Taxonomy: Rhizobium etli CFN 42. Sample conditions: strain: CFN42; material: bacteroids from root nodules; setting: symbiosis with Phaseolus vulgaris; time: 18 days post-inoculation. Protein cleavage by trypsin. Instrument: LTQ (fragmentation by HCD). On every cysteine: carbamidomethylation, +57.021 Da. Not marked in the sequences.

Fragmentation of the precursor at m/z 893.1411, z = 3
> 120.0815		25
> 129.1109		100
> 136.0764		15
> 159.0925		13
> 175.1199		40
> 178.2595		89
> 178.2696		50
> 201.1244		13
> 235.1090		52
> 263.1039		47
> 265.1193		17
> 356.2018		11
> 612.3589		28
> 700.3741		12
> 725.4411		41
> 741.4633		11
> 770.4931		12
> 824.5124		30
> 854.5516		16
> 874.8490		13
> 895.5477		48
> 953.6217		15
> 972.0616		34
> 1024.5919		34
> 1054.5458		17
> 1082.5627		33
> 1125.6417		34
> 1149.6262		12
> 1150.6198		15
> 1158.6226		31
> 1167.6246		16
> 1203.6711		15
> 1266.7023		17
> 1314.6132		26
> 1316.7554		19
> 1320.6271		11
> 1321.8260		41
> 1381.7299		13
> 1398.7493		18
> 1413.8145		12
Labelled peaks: 120.0815 = Imm-F; 175.1199 = y1; 235.1090 = a2; 263.1039 = b2; 972.0616 = y17++; 1149.6262 = y21-H2O++; 1158.6226 = y21++; 1203.6711 = y10; 1316.7554 = y11
Rank 1: DFVGSDNPLTTTILTEHLLQLGHR [0.90]
Molecular formula: C118H189N33O38
Calculated mass: 2676.3871 Da
Explained intensity: 25%
Source protein: Transcriptional regulator protein, LacI family (RHE_PF00305, Q2JYZ1)
Organism: Rhizobium etli
Measured neutral mass: 2676.401 Da
Order taken from the database: D1-F2, G4-N7, P8-I13, T15-H23